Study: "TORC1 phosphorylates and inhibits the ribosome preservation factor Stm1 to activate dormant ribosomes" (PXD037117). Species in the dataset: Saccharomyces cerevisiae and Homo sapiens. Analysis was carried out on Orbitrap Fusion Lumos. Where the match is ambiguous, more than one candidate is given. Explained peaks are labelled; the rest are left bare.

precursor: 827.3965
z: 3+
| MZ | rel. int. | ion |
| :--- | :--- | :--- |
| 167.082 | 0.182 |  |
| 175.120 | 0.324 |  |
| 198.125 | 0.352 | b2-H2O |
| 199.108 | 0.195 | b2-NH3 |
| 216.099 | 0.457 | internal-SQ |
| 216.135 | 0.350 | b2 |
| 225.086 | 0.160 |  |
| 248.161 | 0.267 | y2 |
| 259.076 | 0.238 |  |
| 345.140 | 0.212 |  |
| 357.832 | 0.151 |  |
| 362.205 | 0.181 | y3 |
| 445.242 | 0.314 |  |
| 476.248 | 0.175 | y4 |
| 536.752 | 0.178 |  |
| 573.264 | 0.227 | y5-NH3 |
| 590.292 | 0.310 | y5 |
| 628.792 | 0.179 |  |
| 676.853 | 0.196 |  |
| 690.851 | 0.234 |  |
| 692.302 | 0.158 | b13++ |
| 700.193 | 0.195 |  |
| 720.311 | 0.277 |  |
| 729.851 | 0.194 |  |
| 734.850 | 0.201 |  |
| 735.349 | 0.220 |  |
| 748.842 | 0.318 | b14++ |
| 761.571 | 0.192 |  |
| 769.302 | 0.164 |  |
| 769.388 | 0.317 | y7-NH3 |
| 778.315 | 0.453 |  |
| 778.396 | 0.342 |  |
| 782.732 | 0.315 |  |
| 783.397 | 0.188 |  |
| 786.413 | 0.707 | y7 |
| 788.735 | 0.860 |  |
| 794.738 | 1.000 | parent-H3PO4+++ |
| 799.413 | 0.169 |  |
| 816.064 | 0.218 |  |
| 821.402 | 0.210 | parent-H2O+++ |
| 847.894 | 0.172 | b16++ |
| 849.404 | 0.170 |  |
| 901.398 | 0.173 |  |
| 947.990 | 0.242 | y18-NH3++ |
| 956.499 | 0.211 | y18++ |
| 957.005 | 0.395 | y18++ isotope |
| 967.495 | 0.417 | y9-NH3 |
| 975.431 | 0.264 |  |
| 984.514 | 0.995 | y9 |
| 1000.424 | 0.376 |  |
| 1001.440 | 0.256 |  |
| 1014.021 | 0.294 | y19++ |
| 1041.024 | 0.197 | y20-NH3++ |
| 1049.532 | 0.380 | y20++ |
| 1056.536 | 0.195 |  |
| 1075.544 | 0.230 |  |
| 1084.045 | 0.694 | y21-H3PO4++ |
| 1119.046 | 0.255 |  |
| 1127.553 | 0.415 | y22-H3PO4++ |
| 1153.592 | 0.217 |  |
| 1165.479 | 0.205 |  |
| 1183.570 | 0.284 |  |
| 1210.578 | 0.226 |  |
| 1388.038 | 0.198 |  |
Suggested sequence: KSS[Phospho]ADSTSARPSQIPTPVNNNTK
Estimated confidence: 0.75
Lower-ranked matches: KS[Phospho]SADSTSARPSQIPTPVNNNTK, 0.10; other, 0.15
Neutral mass: 2479.168 Da